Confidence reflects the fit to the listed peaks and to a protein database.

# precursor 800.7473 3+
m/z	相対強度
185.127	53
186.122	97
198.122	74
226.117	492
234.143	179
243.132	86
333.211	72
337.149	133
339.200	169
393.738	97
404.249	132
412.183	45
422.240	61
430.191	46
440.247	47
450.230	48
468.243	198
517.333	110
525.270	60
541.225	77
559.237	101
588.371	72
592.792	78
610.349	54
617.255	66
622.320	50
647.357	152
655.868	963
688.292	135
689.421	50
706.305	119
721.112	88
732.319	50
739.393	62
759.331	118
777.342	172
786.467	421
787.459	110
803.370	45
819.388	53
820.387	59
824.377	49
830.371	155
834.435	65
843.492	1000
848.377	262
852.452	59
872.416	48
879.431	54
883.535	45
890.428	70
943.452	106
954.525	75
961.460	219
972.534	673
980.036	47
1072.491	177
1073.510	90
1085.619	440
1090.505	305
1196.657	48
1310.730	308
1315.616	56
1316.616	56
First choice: AAEGTEFAALEPQLEGPTALAVSK
Confidence: 99%
Modifications: none
Elemental formula: C106H170N26O37
Theoretical neutral mass: 2399.2220 Da
Mass error: -0.8 ppm
Share of listed intensity explained: 84%
Bonds covered: 17 of 23
Observed mass: 2399.220 Da
Residues the ladder does not order: A1-T5, P12-Q13, S23-K24
Fragment assignments: 234.143 is y2, 333.211 is y3, 404.249 is y4, 517.333 is y5, 588.371 is y6, 689.421 is y7, 786.467 is y8, 393.738 is y8++, 843.492 is y9, 972.534 is y10, 1085.619 is y11, 1310.730 is y13, 655.868 is y13++, 430.191 is b5, 559.237 is b6, 706.305 is b7, 777.342 is b8, 848.377 is b9, 961.460 is b10, 1090.505 is b11, 1315.616 is b13, 954.525 is y10-H2O, 1196.657 is y12-NH3, 647.357 is y13-NH3++, 412.183 is b5-H2O, 541.225 is b6-H2O, 688.292 is b7-H2O, 759.331 is b8-H2O, 830.371 is b9-H2O, 943.452 is b10-H2O, 1072.491 is b11-H2O, 820.387 is a9, 185.127 is int AL, 198.122 is int PQ-CO, 226.117 is int PQ, 243.132 is int LE, 339.200 is int PQL, 468.243 is int LEPQ, 525.270 is int PQLEG, 622.320 is int PQLEGP, 1316.616 is b13 isotope

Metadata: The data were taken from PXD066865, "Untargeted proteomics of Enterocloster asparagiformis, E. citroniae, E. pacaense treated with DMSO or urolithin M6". Digestion: trypsin. MS/MS acquired on Orbitrap Fusion.